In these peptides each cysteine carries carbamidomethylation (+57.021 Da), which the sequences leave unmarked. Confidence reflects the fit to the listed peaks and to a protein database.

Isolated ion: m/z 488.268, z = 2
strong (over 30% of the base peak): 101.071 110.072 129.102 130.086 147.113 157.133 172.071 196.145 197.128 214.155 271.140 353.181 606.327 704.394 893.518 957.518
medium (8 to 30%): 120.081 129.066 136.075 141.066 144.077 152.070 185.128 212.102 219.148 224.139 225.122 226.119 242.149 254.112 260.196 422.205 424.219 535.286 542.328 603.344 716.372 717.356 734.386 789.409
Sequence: QLQAIM(+15.99)QK
Confidence: very high, 99%
Modified residues: oxidation on M6
Chemical formula: C41H74N12O13S
Cleavages seen: 5 of 7
Organism: Danio rerio
Neutral mass: 974.521 Da
Ions assigned:
  101.07 a1+
  129.10 y1-H2O+
  130.09 y1-NH3+
  147.11 y1+
  214.16 a2+
  224.14 b2-H2O+
  225.12 b2-NH3+
  242.15 b2+
  353.18 b3-NH3+
  422.21 y3+
  424.22 b4-NH3+
  535.29 y4+
  542.33 y5-CH4SO+
  606.33 y5+
  717.36 y6-NH3+
  734.39 y6+

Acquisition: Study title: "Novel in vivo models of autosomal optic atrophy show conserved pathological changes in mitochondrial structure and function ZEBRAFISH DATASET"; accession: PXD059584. Source organism: Danio rerio. The sample: material: larval heads. Enzyme used for proteolysis: trypsin. Acquisition instrument: Q Exactive. Processing: isotope clusters collapsed and converted to charge 1; other peaks left as measured.